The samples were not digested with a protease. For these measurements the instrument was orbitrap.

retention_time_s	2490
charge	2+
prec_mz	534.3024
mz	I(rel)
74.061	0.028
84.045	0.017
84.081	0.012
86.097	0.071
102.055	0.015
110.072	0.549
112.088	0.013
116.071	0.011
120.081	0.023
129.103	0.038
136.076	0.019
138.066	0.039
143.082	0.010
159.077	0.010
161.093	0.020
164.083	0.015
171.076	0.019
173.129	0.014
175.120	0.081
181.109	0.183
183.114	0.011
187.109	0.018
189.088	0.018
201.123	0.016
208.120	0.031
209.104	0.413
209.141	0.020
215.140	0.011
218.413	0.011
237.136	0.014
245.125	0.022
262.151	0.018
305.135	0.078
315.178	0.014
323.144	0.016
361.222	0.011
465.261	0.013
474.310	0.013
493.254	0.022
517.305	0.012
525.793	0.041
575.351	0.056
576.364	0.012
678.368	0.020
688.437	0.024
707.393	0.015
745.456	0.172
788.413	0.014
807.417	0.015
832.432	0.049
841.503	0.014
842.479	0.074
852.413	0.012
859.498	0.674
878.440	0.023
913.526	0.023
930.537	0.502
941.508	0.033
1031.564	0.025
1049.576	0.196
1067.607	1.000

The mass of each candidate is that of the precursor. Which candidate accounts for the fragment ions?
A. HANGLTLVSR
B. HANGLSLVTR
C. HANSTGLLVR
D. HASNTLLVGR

A, namely HANGLTLVSR.

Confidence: 99%
Ions assigned:
- 74.061: immonium T
- 86.097: immonium L/I
- 110.072: immonium H
- 112.088: immonium R-NH3
- 175.120: y1
- 181.109: a2
- 187.109: internal VS
- 209.104: b2
- 215.140: internal LT
- 245.125: y2-NH3
- 262.151: y2
- 305.135: b3-H2O
- 323.144: b3
- 361.222: y3
- 465.261: a5
- 474.310: y4
- 493.254: b5
- 525.793: prec-NH3++
- 575.351: y5
- 688.437: y6
- 707.393: b7
- 745.456: y7
- 841.503: y8-H2O
- 842.479: y8-NH3
- 859.498: y8
- 913.526: y9-NH3
- 930.537: y9